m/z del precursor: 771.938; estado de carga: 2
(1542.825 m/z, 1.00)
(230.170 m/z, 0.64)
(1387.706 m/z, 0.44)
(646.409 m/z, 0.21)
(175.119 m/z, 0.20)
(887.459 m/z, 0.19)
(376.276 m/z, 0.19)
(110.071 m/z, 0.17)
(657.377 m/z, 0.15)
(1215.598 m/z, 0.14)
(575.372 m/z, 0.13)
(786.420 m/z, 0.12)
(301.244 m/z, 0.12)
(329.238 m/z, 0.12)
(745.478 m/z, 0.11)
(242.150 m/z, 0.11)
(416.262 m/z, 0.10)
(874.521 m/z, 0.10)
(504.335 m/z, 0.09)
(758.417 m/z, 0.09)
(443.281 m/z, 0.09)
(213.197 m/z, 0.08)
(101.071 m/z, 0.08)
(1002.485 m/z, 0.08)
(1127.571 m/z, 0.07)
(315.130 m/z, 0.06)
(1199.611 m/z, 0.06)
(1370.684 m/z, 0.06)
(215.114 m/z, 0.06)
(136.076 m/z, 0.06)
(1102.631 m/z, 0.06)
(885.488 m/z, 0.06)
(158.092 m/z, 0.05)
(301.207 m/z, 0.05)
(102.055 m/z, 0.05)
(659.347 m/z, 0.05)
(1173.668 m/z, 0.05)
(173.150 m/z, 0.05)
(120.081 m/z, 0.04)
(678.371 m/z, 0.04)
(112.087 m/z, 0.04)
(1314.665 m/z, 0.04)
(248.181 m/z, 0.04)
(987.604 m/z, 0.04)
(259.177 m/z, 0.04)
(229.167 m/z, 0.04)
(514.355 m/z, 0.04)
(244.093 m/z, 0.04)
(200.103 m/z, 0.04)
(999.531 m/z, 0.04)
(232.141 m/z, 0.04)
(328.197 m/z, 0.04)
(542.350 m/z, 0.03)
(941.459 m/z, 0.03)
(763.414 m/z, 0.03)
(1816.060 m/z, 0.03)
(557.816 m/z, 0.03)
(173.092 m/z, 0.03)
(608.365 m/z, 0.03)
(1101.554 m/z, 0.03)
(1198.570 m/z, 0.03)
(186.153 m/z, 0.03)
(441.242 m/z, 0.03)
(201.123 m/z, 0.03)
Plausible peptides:
#1 AGLQADLEVAAQK[+229.1629] [99%]
Chemical formula: C64[13C]4H116N17[15N]O22 | Intensity explained: 29% | Backbone bonds with an ion: 10 of 12 | Source protein: Envoplakin (EVPL, Q92817) | Protein's organism: Homo sapiens | Precursor neutral mass: 1541.861 Da | Residues the ladder does not order: A1-L3
Explained peaks: 101.07 (a2), 102.06 (immonium E), 230.17 (tag ion), 242.15 (b3), 376.28 (y1), 441.24 (b5), 504.34 (y2), 575.37 (y3), 646.41 (y4), 745.48 (y5), 874.52 (y6), 987.60 (y7), 1102.63 (y8), 1173.67 (y9)

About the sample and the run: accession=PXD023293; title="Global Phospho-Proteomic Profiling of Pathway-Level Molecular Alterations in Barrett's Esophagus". Biological source: Homo sapiens. Recorded for this sample: material: esophageal biopsy; multiplexed: Barrett's esophagus, paired adjacent normal and non-Barrett's control biopsies. The protein sample was treated with trypsin for digestion. Instrument = Q Exactive HF-X. The peak lists were processed by MaxQuant, which moves fragments of known charge to their 1+ m/z.